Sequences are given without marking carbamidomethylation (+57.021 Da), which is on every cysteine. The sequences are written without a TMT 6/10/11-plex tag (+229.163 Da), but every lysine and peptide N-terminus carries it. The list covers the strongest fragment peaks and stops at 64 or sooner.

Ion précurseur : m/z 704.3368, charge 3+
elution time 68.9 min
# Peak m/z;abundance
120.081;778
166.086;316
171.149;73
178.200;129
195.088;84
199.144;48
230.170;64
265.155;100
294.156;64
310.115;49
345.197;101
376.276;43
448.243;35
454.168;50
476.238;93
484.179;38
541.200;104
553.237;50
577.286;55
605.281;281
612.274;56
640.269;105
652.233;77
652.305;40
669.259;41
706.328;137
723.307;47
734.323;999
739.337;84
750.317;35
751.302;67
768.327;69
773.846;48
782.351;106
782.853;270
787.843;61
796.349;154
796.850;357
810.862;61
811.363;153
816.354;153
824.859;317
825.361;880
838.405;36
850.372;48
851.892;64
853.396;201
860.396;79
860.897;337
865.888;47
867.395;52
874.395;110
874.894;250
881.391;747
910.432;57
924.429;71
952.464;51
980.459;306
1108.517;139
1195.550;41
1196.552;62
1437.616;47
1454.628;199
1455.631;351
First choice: DMEEFVQSSGDHGVVVF (99%)
PTMs: only the fixed ones
Matched intensity: 61%
Bonds covered: 14 of 16
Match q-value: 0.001
Stretches of unproven order: S9-D11
Fragment matches:
* 120.081 = Imm-F
* 166.086 = y1
* 171.149 = int(VV-CO)
* 195.088 = int(HG)
* 199.144 = int(VV)
* 230.170 = tag ion
* 265.155 = y2
* 294.156 = int(HGV)
* 310.115 = int(GDH)
* 345.197 = b1
* 448.243 = a2
* 476.238 = b2
* 577.286 = a3
* 605.281 = b3
* 706.328 = a4
* 734.323 = b4
* 796.349 = b12++
* 824.859 = b13++
* 853.396 = a5
* 865.888 = b14-NH3++
* 874.395 = b14++
* 874.894 = y16-H2O++
* 881.391 = b5
* 952.464 = a6
* 980.459 = b6
* 1108.517 = b7
* 1195.550 = b8
* 1437.616 = b11-NH3
* 1454.628 = b11
* 1455.631 = b11 isotope

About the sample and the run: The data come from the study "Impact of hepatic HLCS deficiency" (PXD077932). Biological source: Mus musculus. Conditions of this sample: run type: fraction series; material: liver; genotype: Hlcs floxed; time: 24 h fasted; tmt mix: eGFP-injected control and iCre-injected Hlcs liver knockout; fraction: 17. The proteins had been digested by trypsin. Instrument = Orbitrap Fusion Lumos; fragmentation = HCD.